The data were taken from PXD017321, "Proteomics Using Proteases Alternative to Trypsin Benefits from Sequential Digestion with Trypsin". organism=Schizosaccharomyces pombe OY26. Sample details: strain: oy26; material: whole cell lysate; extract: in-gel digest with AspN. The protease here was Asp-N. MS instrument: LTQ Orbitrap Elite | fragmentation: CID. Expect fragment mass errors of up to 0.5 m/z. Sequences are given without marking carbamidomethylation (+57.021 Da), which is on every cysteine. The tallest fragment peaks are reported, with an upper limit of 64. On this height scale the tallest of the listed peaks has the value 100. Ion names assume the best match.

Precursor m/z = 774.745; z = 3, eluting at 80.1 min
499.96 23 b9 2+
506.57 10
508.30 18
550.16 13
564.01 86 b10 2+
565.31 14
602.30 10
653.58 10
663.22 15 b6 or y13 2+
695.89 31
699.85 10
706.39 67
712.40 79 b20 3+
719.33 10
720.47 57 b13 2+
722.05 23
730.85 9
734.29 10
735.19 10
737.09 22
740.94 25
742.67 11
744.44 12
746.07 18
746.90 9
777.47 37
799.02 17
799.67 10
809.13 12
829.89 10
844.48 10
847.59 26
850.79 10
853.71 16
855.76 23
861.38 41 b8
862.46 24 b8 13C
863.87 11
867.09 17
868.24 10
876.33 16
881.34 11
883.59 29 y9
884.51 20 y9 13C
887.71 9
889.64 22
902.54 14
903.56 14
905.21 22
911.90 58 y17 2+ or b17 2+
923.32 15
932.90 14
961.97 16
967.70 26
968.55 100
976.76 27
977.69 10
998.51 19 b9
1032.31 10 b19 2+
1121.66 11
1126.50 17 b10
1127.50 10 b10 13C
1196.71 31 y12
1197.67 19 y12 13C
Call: DGRGNYVVHQPSEIPTAIKALG - very high, 99%
PTMs: none
Monoisotopic mass: 2321.2128 Da
Backbone bonds with an ion: 6 of 21
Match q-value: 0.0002
Protein match: Phosphoribosylaminoimidazole carboxylase (ade6, P15567)
Protein's organism: Schizosaccharomyces pombe
Stretches of unproven order: D1-V8, P11-E13, I14-K19, L21-G22